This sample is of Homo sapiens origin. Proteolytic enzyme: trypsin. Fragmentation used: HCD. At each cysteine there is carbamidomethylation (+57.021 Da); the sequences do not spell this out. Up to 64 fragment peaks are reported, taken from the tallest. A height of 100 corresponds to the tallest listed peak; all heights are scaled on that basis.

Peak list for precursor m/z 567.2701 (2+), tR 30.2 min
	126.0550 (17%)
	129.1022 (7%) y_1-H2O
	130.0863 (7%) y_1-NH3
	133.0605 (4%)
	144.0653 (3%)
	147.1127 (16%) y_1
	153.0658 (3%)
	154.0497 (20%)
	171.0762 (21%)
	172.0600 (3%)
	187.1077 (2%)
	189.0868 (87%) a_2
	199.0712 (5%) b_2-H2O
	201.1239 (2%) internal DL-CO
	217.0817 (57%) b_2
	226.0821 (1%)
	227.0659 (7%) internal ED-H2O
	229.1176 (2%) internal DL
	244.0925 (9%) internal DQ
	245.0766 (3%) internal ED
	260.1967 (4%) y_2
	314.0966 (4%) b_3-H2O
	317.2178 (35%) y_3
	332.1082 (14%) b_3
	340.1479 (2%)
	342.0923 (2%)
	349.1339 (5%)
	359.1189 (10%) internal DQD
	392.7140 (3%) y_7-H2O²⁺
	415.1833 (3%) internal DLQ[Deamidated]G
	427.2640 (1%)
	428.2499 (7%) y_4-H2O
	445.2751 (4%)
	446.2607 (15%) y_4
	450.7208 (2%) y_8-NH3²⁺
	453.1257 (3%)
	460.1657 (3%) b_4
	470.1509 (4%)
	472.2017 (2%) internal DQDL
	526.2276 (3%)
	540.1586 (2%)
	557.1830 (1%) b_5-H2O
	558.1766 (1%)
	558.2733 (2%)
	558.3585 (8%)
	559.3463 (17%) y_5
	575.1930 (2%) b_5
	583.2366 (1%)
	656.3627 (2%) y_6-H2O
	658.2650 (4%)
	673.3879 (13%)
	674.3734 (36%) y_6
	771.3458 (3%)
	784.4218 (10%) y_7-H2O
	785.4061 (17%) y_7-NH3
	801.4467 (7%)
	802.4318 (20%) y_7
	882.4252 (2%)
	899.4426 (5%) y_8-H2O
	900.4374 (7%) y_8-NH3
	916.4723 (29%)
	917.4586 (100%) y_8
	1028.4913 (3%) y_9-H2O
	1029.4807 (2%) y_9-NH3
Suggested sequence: SEDQDLQ[Deamidated]GLK
Confidence: very high, 99%
Alternative assignments: n/a
Molecular formula: C46H76N12O21
Monoisotopic mass: 1132.5248 Da
Precursor mass error: +0.7 ppm
Precursor neutral mass: 1132.526 Da